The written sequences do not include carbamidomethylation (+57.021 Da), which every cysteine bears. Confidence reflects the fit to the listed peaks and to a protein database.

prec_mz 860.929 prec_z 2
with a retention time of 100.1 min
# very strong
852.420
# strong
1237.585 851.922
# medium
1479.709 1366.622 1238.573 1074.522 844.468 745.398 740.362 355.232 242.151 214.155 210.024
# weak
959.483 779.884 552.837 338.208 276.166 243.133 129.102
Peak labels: y6 = 745.398, y7 = 844.468, y8 = 959.483, y9 = 1074.522, y10 = 1237.585, y11 = 1366.622, y12 = 1479.709, y12^2 = 740.362, b2 = 242.151, b3 = 355.232, y1-H2O = 129.102, b3-NH3 = 338.208, a2 = 214.155, p-H2O^2 = 851.922, p-NH3^2 = 852.420, internal LE = 243.133
Proposed peptides:
1) QLLEYDDVANEQRK 99%
Molecular formula: C73H117N21O27 | Calculated mass: 1719.8428 Da | Share of listed intensity explained: 87% | Bonds covered: 7 of 13 | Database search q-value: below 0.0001 | Protein match: Protein translocase subunit SecA (secA, Q88N69) | Position in protein: 644-657 | Precursor neutral mass: 1719.843 Da

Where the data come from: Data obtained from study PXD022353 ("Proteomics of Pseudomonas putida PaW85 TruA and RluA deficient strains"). This sample is of Pseudomonas putida KT2440 origin. The sample: strain: PaW85 (KT2440 isogenic); material: whole cells; genotype: truA deletion; medium: M9 glucose + casamino acids; time: mid-log phase. Proteins were proteolysed with trypsin. Instrument = LTQ Orbitrap XL.